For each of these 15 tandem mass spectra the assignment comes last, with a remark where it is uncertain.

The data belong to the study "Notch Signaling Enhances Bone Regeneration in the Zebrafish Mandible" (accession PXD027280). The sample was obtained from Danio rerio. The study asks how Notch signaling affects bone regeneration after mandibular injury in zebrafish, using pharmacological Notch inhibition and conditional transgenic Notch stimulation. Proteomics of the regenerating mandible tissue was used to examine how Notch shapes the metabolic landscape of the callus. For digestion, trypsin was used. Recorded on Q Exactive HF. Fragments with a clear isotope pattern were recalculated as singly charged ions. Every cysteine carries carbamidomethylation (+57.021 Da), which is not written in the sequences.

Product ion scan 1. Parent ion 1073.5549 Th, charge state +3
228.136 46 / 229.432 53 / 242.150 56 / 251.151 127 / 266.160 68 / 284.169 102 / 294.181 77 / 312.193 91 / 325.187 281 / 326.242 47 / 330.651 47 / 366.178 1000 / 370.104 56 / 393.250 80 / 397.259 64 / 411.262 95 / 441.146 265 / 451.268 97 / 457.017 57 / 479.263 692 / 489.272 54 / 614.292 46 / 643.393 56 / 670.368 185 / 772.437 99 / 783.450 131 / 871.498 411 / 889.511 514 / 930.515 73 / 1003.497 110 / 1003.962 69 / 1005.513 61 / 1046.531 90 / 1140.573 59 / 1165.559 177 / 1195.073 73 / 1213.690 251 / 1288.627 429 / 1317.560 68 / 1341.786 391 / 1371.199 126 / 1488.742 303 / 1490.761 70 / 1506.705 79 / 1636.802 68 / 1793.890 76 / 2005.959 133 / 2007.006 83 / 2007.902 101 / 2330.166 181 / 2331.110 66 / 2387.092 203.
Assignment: DIHLPITVPINPDGTFSINEDFLSWIHK
Posterior probability: 90%
Could also be: none in contention
Elemental formula: C150H224N36O43
Organism: Danio rerio
Order taken from the database: D1-H3, P5-V8, P9-N11, P12-D13, G14-F16, S17-I18, N19-D21, S24-W25, H27-K28
Matched peaks: 228.136 -> int IN, 251.151 -> int IH, 266.160 -> y2-H2O, 284.169 -> y2, 294.181 -> int PIT-H2O, 312.193 -> int PIT, 325.187 -> int PIN, 366.178 -> b3, 397.259 -> y3, 411.262 -> int PITV, 451.268 -> a4, 479.263 -> b4, 670.368 -> y5, 772.437 -> b7-H2O, 783.450 -> y6, 871.498 -> b8-H2O, 889.511 -> b8, 930.515 -> y7, 1003.497 -> y17²⁺, 1165.559 -> y20²⁺, 1213.690 -> b11, 1288.627 -> y10, 1488.742 -> y12, 1793.890 -> y15, 2005.959 -> y17, 2330.166 -> y20

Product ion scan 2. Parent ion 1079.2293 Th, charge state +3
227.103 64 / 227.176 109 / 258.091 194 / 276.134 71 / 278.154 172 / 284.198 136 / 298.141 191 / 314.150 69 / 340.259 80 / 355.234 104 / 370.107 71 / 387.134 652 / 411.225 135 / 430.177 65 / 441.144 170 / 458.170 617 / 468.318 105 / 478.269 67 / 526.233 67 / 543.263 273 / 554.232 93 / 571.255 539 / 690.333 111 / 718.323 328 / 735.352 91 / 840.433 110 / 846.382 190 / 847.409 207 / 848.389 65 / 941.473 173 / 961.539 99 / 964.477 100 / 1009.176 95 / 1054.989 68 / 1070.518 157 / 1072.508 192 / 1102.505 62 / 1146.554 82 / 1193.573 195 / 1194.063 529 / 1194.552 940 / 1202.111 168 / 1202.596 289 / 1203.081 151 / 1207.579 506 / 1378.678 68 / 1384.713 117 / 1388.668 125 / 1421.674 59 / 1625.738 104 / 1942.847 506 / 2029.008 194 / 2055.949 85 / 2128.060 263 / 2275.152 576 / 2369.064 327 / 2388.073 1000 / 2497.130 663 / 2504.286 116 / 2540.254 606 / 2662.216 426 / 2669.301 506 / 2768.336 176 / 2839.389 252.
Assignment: IVALAVEHQFVTPLTAMLVESNEEGRPER
Posterior probability: 90%
Could also be: none in contention
Elemental formula: C142H231N39O45S
Organism: Danio rerio
Order taken from the database: I1-A3, P13-R29
Matched peaks: 284.198 -> b3, 355.234 -> int VALA, 468.318 -> b5, 961.539 -> b9, 964.477 -> y17²⁺, 1193.573 -> y21-NH3²⁺, 1202.111 -> y21²⁺, 1384.713 -> y24²⁺, 2029.008 -> y18, 2128.060 -> y19, 2275.152 -> y20, 2540.254 -> y22, 2669.301 -> y23, 2768.336 -> y24, 2839.389 -> y25

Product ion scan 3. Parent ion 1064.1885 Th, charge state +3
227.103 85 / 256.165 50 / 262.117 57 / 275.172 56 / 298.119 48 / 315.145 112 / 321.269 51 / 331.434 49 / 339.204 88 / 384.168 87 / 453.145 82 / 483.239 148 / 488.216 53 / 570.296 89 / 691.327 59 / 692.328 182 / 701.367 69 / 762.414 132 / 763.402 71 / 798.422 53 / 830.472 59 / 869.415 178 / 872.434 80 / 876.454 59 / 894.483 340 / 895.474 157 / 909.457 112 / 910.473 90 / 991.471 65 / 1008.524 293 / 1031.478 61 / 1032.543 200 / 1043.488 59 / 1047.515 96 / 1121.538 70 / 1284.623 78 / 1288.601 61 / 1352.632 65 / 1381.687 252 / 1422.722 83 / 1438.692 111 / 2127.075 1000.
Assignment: WQSVPLQLNVEDVDEGPEFNPNIM[Oxidation]YLK
Posterior probability: 90%
Could also be: none in contention
Elemental formula: C144H216N34O46S
Organism: Danio rerio
Order taken from the database: W1-Q2, S3-E15, E18-F19, P21-I23, M24-K27
Matched peaks: 298.119 -> b2-NH3, 315.145 -> b2, 339.204 -> int PLQ, 384.168 -> b3-H2O, 483.239 -> b4-H2O, 488.216 -> int PEFN, 570.296 -> y4, 830.472 -> y7-CH4SO, 894.483 -> y7, 1008.524 -> y8, 1284.623 -> y10, 1288.601 -> y22-NH3²⁺, 1381.687 -> y11, 1438.692 -> y12

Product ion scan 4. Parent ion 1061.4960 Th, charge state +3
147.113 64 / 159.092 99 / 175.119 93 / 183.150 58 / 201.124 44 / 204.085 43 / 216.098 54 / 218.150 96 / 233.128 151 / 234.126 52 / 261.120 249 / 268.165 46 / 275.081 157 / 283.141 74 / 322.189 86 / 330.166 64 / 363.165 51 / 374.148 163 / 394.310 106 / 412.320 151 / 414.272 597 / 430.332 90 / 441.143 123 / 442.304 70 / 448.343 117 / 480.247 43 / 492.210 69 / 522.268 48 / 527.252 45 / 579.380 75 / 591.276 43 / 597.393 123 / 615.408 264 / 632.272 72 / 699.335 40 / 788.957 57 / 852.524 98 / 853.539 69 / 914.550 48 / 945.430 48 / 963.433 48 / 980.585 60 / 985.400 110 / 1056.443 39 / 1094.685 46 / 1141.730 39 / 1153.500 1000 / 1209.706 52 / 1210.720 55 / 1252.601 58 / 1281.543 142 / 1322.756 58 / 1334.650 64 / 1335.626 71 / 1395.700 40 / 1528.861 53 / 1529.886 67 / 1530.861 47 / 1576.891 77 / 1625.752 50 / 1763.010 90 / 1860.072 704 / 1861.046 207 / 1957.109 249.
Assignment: NCVVLSDIHIDIMDYIQPASCTDAEFR
Posterior probability: 90%
Could also be: none in contention
Elemental formula: C136H212N36O46S3
Organism: Danio rerio
Order taken from the database: N1-C2, V4-D14, Y15-I16, S20-D23, A24-E25
Matched peaks: 175.119 -> y1, 275.081 -> b2, 322.189 -> y2, 374.148 -> b3, 522.268 -> y4, 632.272 -> y11-H2O²⁺, 985.400 -> y8, 1056.443 -> y9, 1153.500 -> y10, 1281.543 -> y11, 1625.752 -> b14

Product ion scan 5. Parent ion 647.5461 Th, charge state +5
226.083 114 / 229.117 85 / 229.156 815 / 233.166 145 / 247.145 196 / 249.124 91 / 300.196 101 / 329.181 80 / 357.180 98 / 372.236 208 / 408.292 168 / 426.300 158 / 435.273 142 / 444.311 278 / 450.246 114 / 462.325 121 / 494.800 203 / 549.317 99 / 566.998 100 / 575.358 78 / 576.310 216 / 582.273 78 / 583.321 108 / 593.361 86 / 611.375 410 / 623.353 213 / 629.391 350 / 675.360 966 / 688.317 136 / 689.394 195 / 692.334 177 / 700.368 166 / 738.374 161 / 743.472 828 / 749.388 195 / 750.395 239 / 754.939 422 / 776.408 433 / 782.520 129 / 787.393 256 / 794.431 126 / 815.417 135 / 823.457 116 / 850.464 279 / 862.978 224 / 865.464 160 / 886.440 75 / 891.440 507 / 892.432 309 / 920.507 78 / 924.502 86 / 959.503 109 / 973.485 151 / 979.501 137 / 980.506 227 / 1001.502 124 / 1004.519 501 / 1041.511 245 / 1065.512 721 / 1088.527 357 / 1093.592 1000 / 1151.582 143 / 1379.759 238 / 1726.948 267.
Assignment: VFNDPIHGHIELHPLLLHFIDTPQFQR
Posterior probability: 90%
Could also be: none in contention
Elemental formula: C152H225N41O38
Organism: Danio rerio
Order taken from the database: V1-F2, N3-D4, P5-H13, P14-H18, P23-Q24, F25-R27
Matched peaks: 247.145 -> b2, 450.246 -> y3, 675.360 -> y5, 749.388 -> y12-NH3²⁺, 776.408 -> y6, 862.978 -> y14²⁺, 891.440 -> y7, 1004.519 -> y8, 1151.582 -> y9, 1379.759 -> y23²⁺

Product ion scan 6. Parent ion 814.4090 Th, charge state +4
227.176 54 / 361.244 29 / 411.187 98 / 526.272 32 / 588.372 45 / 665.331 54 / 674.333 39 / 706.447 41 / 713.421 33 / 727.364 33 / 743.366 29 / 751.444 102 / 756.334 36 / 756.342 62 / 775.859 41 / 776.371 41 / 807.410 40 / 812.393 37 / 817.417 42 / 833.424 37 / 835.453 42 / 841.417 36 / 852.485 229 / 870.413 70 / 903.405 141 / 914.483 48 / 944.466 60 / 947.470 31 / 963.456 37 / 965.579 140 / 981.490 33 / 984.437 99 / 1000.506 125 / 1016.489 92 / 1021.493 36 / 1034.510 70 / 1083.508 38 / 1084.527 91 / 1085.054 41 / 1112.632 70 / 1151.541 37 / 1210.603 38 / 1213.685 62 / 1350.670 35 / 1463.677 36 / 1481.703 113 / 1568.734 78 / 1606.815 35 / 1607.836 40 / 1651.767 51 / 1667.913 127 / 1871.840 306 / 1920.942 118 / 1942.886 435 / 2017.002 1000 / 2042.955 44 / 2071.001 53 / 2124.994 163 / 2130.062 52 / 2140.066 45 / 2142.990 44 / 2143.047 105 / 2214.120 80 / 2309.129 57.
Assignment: SRQELEQHSVDTASTSDAVTFITYVQTLK
Posterior probability: 90%
Could also be: none in contention
Elemental formula: C140H224N38O51
Organism: Danio rerio
Order taken from the database: S1-E6, Q7-A13, T15-D17, V25-Q26, T27-K29
Matched peaks: 361.244 -> y3, 588.372 -> y5, 743.366 -> b6, 751.444 -> y6, 775.859 -> b14-H2O²⁺, 776.371 -> b14-NH3²⁺, 835.453 -> y7-NH3, 852.485 -> y7, 914.483 -> y17-NH3²⁺, 965.579 -> y8, 1021.493 -> b19²⁺, 1112.632 -> y9, 1213.685 -> y10, 1463.677 -> b13-H2O, 1481.703 -> b13, 1568.734 -> b14, 1651.767 -> b15-H2O, 1871.840 -> b17, 1942.886 -> b18, 2124.994 -> b20-H2O, 2142.990 -> b20, 2143.047 -> y20-NH3

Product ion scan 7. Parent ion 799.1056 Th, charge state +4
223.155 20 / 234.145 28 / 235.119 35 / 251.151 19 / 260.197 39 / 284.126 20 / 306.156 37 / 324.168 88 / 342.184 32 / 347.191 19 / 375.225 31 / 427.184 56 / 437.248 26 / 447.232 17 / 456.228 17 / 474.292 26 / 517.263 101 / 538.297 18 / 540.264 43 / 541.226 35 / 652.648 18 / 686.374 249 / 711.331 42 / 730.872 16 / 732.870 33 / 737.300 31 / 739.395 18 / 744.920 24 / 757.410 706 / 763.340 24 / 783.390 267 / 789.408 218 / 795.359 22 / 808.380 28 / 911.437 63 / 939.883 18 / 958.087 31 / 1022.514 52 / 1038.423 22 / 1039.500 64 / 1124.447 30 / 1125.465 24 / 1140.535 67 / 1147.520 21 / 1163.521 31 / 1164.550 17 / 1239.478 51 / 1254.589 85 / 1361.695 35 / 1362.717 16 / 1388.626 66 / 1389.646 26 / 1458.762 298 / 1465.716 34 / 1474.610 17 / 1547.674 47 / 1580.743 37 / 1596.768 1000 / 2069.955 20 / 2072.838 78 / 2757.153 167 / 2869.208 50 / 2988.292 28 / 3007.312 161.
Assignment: VSHITFAHEVGHNFGSPHDSGSDCTPGESK
Posterior probability: 90%
Could also be: none in contention
Elemental formula: C135H197N41O48S
Organism: Danio rerio
Order taken from the database: F6-H8, G11-H12, N13-S16, P17-H18, S20-T25, P26-E28, S29-K30
Matched peaks: 234.145 -> y2, 306.156 -> b3-H2O, 324.168 -> b3, 437.248 -> b4, 447.232 -> b8²⁺, 517.263 -> y5, 538.297 -> b5, 737.300 -> y14²⁺, 808.380 -> b15-H2O²⁺, 939.883 -> y18²⁺, 1022.514 -> b9, 1124.447 -> y11, 1239.478 -> y12, 1547.674 -> y29²⁺, 2069.955 -> b19, 2072.838 -> y20, 2757.153 -> y26, 3007.312 -> y28

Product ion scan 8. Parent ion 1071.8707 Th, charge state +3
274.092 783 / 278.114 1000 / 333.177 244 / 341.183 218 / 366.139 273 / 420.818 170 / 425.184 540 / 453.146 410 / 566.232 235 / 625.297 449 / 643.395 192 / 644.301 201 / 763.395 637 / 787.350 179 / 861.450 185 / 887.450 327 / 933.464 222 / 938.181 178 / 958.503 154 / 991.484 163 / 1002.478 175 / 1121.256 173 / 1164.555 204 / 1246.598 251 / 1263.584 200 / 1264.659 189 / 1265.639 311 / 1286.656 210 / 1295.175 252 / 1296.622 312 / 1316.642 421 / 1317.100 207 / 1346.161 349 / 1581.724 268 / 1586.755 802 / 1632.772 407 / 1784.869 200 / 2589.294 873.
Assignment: YNFVTPLTSMVVTKPEDEFNNDILIADK
Posterior probability: 60%
Could also be: none in contention
Matched peaks: 278.114 -> b2, 333.177 -> y3, 425.184 -> b3, 625.297 -> b5, 1286.656 -> y23-NH3²⁺, 1295.175 -> y23²⁺, 1632.772 -> y14, 2589.294 -> y23

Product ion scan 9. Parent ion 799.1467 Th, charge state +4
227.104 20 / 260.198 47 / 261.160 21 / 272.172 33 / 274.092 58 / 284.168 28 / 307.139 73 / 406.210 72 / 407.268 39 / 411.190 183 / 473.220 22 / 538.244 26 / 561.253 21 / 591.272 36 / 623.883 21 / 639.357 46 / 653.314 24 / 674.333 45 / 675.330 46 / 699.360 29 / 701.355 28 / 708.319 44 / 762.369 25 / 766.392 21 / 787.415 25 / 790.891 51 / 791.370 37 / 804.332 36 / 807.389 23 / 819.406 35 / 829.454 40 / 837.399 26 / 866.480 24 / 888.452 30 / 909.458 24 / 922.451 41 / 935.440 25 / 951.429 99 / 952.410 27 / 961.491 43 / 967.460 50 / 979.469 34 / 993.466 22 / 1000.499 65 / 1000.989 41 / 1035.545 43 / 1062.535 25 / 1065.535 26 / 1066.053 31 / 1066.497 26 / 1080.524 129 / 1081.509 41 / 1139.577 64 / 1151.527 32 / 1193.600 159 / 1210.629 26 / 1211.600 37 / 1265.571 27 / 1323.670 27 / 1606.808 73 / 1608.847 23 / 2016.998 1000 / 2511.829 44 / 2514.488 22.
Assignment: TMSAPGVCFIIPPTDPEAVASADNLINQHK
Posterior probability: 90%
Could also be: none in contention
Elemental formula: C139H221N37O45S2
Organism: Danio rerio
Order taken from the database: T1-C8, F9-I10, P12-D15, P16-V19, S21-D23, N24-L25, I26-Q28, H29-K30
Matched peaks: 261.160 -> int FI, 284.168 -> y2, 639.357 -> y5, 674.333 -> int PGVCFI, 804.332 -> b8, 866.480 -> y7, 1000.499 -> y19-NH3²⁺, 1065.535 -> y20²⁺, 1139.577 -> y10, 1193.600 -> y11-NH3, 1210.629 -> y11, 1606.808 -> y15, 2016.998 -> y19

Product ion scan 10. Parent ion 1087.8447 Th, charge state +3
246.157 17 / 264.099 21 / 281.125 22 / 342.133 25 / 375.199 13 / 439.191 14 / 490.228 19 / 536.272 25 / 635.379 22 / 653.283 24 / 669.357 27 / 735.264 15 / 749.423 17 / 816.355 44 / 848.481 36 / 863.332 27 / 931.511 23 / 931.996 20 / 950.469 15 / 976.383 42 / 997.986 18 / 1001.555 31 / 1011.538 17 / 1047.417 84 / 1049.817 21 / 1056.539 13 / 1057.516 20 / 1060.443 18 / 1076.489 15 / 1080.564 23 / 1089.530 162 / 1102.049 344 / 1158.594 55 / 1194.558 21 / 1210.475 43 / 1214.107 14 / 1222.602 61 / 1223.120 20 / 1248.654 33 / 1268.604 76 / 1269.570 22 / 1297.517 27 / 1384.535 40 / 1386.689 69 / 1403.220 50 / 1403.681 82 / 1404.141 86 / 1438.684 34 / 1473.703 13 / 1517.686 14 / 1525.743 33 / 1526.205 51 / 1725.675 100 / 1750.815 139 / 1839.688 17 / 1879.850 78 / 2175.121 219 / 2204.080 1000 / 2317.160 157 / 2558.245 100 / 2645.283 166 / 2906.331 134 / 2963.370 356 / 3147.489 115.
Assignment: NPSGTCSNQIPLLEGCFPQCPSERPFLR
Posterior probability: 99%
Could also be: none in contention
Elemental formula: C139H217N41O44S3
Organism: Danio rerio
Order taken from the database: T5-C6, P11-L12, G15-F17, P18-C20, P21-R28
Matched peaks: 281.125 -> b3-H2O, 439.191 -> b5-H2O, 1001.555 -> y8, 1102.049 -> y18²⁺, 1158.594 -> y19²⁺, 1214.107 -> y20-NH3²⁺, 1222.602 -> y20²⁺, 1269.570 -> b12, 1386.689 -> y11, 1473.703 -> y25-NH3²⁺, 1525.743 -> y26²⁺, 1750.815 -> y14, 1879.850 -> y15, 2558.245 -> y21, 2645.283 -> y22, 2906.331 -> y24, 2963.370 -> y25, 3147.489 -> y27

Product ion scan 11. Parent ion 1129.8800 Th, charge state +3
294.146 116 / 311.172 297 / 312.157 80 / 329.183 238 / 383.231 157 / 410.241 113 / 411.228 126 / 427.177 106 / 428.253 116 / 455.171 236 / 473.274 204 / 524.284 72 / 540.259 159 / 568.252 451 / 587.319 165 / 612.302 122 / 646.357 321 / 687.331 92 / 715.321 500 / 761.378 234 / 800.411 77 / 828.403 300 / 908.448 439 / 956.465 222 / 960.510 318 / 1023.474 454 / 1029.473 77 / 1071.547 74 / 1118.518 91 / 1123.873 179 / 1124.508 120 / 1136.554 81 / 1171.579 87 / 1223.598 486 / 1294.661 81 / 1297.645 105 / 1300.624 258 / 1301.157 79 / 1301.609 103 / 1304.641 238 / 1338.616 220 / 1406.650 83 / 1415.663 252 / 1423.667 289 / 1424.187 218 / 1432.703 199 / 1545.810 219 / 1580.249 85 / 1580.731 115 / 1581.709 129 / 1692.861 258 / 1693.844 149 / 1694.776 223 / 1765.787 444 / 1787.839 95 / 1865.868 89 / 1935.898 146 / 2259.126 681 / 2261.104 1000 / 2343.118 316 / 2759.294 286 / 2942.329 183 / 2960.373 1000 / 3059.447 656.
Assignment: QTVVNSCGTVGLVHAVANNQDSIDFDNNSALK
Posterior probability: 99%
Could also be: none in contention
Elemental formula: C141H227N43O52S
Organism: Danio rerio
Order taken from the database: Q1-V3, C7-V10, G11-H14, A15-V16, N19-Q20, N27-K32
Matched peaks: 311.172 -> b3-H2O, 312.157 -> b3-NH3, 329.183 -> b3, 410.241 -> b4-H2O, 411.228 -> b4-NH3, 428.253 -> b4, 524.284 -> b5-H2O, 612.302 -> y11²⁺, 646.357 -> y6, 761.378 -> y7, 908.448 -> y8, 1023.474 -> y9, 1029.473 -> b10-NH3, 1123.873 -> parent-H2O³⁺, 1136.554 -> y10, 1171.579 -> y22²⁺, 1223.598 -> y11, 1297.645 -> b13-H2O, 1338.616 -> y12, 1423.667 -> y27²⁺, 1580.731 -> y14, 1693.844 -> b17, 1694.776 -> y15, 1765.787 -> y16, 1935.898 -> y18, 2759.294 -> y26, 2942.329 -> y28-H2O, 2960.373 -> y28, 3059.447 -> y29

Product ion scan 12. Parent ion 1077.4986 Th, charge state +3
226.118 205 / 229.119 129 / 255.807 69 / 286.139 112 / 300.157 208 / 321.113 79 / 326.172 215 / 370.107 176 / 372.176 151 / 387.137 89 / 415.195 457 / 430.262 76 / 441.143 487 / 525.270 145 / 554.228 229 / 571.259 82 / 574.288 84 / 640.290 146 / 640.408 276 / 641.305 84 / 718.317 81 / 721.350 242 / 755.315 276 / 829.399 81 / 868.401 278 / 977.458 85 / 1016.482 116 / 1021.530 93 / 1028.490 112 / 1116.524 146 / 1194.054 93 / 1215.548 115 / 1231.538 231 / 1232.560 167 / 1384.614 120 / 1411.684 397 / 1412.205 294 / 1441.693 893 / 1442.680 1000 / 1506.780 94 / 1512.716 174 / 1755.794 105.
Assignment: IEEETENLADAFLDGAAPLDTFIDDYQSK
Posterior probability: 90%
Could also be: none in contention
Elemental formula: C142H212N32O54
Organism: Danio rerio
Order taken from the database: I1-E3, E4-A11, F12-L13, D14-A16, P18-L19, T21-F22, Y26-K29
Matched peaks: 286.139 -> int LDG, 300.157 -> int LAD, 326.172 -> int PLD, 372.176 -> b3, 525.270 -> y4, 574.288 -> int PLDTF, 640.290 -> y5, 721.350 -> y12²⁺, 755.315 -> y6, 868.401 -> y7, 1116.524 -> y9, 1215.548 -> b11, 1231.538 -> y10, 1441.693 -> y12, 1512.716 -> y13, 1755.794 -> y16

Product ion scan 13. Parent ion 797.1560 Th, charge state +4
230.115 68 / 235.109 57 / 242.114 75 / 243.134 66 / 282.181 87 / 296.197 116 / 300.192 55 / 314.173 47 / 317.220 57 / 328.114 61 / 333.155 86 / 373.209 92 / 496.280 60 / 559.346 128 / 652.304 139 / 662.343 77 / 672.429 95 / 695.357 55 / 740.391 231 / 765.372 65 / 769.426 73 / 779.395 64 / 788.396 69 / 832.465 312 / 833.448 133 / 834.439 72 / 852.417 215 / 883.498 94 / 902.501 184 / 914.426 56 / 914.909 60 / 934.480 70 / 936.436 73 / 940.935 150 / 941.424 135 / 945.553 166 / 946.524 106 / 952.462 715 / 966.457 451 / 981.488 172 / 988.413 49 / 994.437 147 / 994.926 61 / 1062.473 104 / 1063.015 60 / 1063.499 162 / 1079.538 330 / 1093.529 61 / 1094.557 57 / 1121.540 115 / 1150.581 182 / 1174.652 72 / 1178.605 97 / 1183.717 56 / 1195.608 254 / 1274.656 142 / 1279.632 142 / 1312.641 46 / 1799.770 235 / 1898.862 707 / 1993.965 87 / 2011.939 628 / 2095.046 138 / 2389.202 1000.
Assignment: KATTEEEDTGLGSLHQNSITQLCILEGLK
Posterior probability: 90%
Could also be: none in contention
Elemental formula: C134H225N37O50S
Organism: Danio rerio
Order taken from the database: K1-G10, L11-S18, T20-Q21, L25-E26, G27-K29
Matched peaks: 300.192 -> y3-NH3, 317.220 -> y3, 559.346 -> y5, 672.429 -> y6, 832.465 -> y7, 940.935 -> b18-H2O²⁺, 941.424 -> b18-NH3²⁺, 945.553 -> y8, 988.413 -> b9-NH3, 1062.473 -> b10, 1174.652 -> y10, 1898.862 -> b18, 1993.965 -> b19-H2O, 2011.939 -> b19

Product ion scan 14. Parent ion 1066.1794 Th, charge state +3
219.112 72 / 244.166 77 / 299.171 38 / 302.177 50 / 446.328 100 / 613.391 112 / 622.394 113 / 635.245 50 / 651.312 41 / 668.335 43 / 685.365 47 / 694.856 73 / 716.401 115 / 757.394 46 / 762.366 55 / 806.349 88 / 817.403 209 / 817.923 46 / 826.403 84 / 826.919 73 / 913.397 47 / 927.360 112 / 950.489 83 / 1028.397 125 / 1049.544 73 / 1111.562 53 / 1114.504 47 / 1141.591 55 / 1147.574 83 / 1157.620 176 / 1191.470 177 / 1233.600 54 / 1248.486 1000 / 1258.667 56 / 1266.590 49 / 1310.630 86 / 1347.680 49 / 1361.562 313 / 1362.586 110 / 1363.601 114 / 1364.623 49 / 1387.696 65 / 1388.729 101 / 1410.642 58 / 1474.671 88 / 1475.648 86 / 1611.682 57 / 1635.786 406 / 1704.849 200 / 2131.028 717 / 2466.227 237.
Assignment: FAVEIRPSGTVTEYTAIIGYTYEDEEDK
Posterior probability: 90%
Could also be: none in contention
Elemental formula: C143H214N32O51
Organism: Danio rerio
Order taken from the database: F1-A2, V3-R6, P7-V11, Y14-T15, Y22-E23, D24-K28
Matched peaks: 219.112 -> b2, 635.245 -> y5, 685.365 -> b13-H2O²⁺, 716.401 -> b6, 817.403 -> b15-H2O²⁺, 826.403 -> b15²⁺, 927.360 -> y7, 1028.397 -> y8, 1157.620 -> b11, 1191.470 -> y9, 1248.486 -> y10, 1258.667 -> b12, 1361.562 -> y11, 1387.696 -> b13, 1474.671 -> y12, 1704.849 -> b16-H2O

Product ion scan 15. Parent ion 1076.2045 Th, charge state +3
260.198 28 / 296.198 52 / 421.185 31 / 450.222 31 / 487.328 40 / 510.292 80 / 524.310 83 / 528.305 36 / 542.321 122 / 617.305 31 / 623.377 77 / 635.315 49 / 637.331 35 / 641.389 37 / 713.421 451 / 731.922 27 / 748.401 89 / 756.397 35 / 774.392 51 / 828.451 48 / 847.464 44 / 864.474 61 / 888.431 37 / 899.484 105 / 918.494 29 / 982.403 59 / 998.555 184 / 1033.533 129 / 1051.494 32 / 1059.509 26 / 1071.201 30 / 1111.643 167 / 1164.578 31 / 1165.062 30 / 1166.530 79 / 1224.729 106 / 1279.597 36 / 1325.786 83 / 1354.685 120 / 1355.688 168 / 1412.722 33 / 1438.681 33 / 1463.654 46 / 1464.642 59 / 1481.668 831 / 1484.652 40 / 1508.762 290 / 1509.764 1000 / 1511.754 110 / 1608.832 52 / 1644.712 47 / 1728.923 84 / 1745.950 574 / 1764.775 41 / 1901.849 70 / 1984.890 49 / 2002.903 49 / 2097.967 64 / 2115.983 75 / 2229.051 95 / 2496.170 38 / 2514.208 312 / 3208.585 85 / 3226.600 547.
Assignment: TAVIDHHNYDISDPGEHTLIVADPENLLK
Posterior probability: 99%
Could also be: none in contention
Elemental formula: C142H220N38O48
Organism: Danio rerio
Order taken from the database: T1-H6, S12-D13, P14-E16, P24-E25, N26-L27, L28-K29
Matched peaks: 260.198 -> y2, 421.185 -> int PGEH, 487.328 -> y4, 635.315 -> int PGEHTL, 637.331 -> b6, 713.421 -> y6, 731.922 -> y13²⁺, 774.392 -> b7, 828.451 -> y7, 864.474 -> y16-H2O²⁺, 888.431 -> b8, 899.484 -> y8, 998.555 -> y9, 1051.494 -> b9, 1111.643 -> y10, 1164.578 -> b21²⁺, 1166.530 -> b10, 1224.729 -> y11, 1279.597 -> b11, 1325.786 -> y12, 1463.654 -> b13-H2O, 1464.642 -> b13-NH3, 1481.668 -> b13, 1728.923 -> y16-NH3, 1745.950 -> y16, 1764.775 -> b16, 1901.849 -> b17, 1984.890 -> b18-H2O, 2002.903 -> b18, 2097.967 -> b19-H2O, 2115.983 -> b19, 2229.051 -> b20, 2496.170 -> b23-H2O, 2514.208 -> b23, 3226.600 -> parent